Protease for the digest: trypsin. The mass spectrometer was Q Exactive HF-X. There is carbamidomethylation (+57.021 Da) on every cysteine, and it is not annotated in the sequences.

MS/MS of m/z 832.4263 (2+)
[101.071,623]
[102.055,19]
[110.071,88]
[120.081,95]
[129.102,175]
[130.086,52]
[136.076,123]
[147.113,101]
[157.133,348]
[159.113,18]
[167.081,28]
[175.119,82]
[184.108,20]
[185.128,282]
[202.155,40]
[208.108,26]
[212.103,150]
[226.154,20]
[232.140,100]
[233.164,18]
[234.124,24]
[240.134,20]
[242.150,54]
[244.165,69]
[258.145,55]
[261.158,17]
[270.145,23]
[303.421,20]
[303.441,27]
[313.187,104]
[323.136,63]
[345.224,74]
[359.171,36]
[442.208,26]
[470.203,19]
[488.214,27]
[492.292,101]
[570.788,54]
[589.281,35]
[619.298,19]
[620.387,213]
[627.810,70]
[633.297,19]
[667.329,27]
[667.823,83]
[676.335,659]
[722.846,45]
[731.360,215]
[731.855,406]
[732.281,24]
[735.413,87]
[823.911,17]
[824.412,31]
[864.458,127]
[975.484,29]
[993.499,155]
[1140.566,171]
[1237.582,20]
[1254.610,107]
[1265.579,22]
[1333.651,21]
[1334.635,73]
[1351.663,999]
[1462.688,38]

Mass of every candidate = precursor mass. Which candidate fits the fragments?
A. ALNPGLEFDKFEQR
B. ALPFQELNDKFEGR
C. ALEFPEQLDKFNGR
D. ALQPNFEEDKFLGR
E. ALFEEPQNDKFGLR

Selected: D, ALQPNFEEDKFLGR. Tally of matched b and y ions: 2 for A, 3 for B, 3 for C, 16 for D and 6 for E.

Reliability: 99%
Explained peaks: 175.119 y1; 232.140 y2; 345.224 y3; 492.292 y4; 620.387 y5; 735.413 y6; 864.458 y7; 993.499 y8; 1140.566 y9; 570.788 y9++; 1254.610 y10; 627.810 y10++; 1351.663 y11; 676.335 y11++; 185.128 b2; 313.187 b3; 975.484 y8-H2O; 1237.582 y10-NH3; 619.298 y10-NH3++; 1333.651 y11-H2O; 1334.635 y11-NH3; 667.329 y11-H2O++; 667.823 y11-NH3++; 1462.688 y12-NH3; 731.360 y12-H2O++; 731.855 y12-NH3++; 157.133 a2; 823.911 precursor-NH3++; 184.108 int PN-CO; 212.103 int PN; 233.164 int FL-CO; 242.150 int LQ; 261.158 int FL; 359.171 int PNF; 488.214 int PNFE; 732.281 int PNFEED; 101.071 imm. Q; 102.055 imm. E; 120.081 imm. F; 824.412 precursor-NH3++ isotope